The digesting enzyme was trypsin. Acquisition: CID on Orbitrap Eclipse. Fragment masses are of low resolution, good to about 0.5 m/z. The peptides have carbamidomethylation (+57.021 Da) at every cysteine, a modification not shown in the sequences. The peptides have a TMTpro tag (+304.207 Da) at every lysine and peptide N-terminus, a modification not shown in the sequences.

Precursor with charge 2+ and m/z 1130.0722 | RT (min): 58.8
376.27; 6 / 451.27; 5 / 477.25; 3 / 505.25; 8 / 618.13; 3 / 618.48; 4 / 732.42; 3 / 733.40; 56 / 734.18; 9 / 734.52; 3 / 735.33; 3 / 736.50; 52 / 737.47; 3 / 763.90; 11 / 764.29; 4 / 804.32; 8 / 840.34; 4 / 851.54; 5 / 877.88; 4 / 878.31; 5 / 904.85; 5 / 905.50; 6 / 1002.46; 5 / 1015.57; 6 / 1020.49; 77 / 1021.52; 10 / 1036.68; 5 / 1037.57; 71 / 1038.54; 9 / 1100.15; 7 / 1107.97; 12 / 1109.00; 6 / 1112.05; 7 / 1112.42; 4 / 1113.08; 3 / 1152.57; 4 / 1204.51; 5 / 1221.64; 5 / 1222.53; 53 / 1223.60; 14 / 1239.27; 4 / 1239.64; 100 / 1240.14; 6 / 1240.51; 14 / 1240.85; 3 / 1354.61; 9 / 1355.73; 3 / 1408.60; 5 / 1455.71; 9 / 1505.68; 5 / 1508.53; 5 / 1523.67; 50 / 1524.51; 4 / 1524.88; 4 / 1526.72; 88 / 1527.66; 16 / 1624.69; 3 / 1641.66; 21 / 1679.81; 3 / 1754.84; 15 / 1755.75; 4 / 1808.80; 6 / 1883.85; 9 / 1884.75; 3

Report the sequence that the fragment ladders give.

The precursor sits at m/z 1130.0722 with charge 2+, so the neutral mass is 2258.130 Da.

y ions, from the C-terminus, starting at water plus a proton (19.018):
y1 451.27: +432.25 = K(+304.21)
y3 736.50: +285.23 = a gap (could be E + R, or V + W, in either order)
y4 851.54: +115.04 = D
y5 1037.57: +186.03 = W
y6 1152.57: +115.00 = D
y7 1239.64: +87.07 = S
y8 1354.61: +114.97 = D
y9 1455.71: +101.10 = T
y10 1526.72: +71.01 = A
y11 1641.66: +114.94 = D
y12 1754.84: +113.18 = L/I
y13 1883.85: +129.01 = E
Mass difference, last y ion to MH+: 375.29 = A with the terminal +304.21

b series read N-terminus first; origin at a proton (1.007):
b1 376.27: +375.26 = A with the terminal +304.21
b2 505.25: +128.98 = E
b3 618.48: +113.23 = L/I
b4 733.40: +114.92 = D
b5 804.32: +70.92 = A
b6 905.50: +101.18 = T
b7 1020.49: +114.99 = D
b9 1222.53: +202.04 = a gap (could be A + M, or D + S, or T + T, in either order)
b10 1408.60: +186.07 = W
b11 1523.67: +115.07 = D
b12 1679.81: +156.14 = R
b13 1808.80: +128.99 = E
From the final b ion to the whole peptide (MH+ minus water): 432.33 = K(+304.21)

The peptide assignment is AEIDATDSDWDREK, for which the calculated mass is 2258.131 Da. Telling L from I takes more than these masses.

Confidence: firm, 99%
Ions assigned: b1 (376.27) | y1 (451.27) | a2 (477.25) | b2 (505.25) | b3 (618.48) | b4 (733.40) | y3 (736.50) | y3 isotope (737.47) | y10++ (763.90) | b5 (804.32) | b12++ (840.34) | y4 (851.54) | y12++ (877.88) | b13++ (904.85) | b6 (905.50) | b7-H2O (1002.46) | b7 (1020.49) | b7 isotope (1021.52) | y5 (1037.57) | y5 isotope (1038.54) | y6 (1152.57) | b9-H2O (1204.51) | y7-H2O (1221.64) | b9 (1222.53) | b9 isotope (1223.60) | y7 (1239.64) | y8 (1354.61) | y8 isotope (1355.73) | b10 (1408.60) | y9 (1455.71) | b11-H2O (1505.68) | b11 (1523.67) | b11 isotope (1524.51) | y10 (1526.72) | y10 isotope (1527.66) | y11-NH3 (1624.69) | y11 (1641.66) | b12 (1679.81) | y12 (1754.84) | y12 isotope (1755.75) | b13 (1808.80) | y13 (1883.85) | y13 isotope (1884.75)